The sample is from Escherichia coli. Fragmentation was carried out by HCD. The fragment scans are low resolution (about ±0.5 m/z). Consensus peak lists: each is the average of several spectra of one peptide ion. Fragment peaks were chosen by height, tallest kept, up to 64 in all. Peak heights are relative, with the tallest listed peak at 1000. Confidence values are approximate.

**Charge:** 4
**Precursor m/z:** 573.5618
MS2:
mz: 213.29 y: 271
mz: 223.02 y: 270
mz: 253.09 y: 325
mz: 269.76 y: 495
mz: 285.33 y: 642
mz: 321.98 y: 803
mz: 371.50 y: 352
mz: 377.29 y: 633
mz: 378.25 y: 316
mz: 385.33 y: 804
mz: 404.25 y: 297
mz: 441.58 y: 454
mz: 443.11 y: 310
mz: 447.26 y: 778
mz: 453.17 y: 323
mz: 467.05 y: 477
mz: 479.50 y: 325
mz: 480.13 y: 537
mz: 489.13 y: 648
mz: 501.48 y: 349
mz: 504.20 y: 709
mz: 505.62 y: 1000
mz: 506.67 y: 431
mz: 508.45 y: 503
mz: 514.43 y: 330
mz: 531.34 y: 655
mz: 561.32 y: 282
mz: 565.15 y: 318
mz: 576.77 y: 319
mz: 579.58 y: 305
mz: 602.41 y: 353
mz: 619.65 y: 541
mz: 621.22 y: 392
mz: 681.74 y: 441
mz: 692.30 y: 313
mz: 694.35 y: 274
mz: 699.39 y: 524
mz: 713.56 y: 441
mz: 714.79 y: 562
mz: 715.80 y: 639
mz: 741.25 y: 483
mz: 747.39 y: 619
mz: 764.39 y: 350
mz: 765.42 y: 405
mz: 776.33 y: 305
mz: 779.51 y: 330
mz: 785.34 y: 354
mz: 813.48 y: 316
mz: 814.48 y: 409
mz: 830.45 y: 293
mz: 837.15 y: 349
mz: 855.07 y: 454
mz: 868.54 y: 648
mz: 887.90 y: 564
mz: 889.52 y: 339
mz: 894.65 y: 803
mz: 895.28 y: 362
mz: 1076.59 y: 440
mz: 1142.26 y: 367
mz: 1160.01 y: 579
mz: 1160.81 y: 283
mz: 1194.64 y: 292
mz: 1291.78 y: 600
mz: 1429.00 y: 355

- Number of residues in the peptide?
  The peptide has 20 residues.

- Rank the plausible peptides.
  VSEHIVVVHNGIIENHEPLR
ID confidence: 0.99
Other contenders: none found

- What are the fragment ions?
  385.33 → y3
894.65 → y7
1291.78 → y11
714.79 → y12²⁺
699.39 → b13²⁺
765.42 → y6
1429.00 → y12
889.52 → b16²⁺
514.43 → y4
453.17 → b4

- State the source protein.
  Glutamine--fructose-6-phosphate aminotransferase [isomerizing] (glmS, P17169), residues 90 to 109.

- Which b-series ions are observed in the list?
  b4, b13 and b16.

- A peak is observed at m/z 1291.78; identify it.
  What appears at m/z 1291.78 is y11, namely the last 11 residues (NGIIENHEPLR), charge 1+.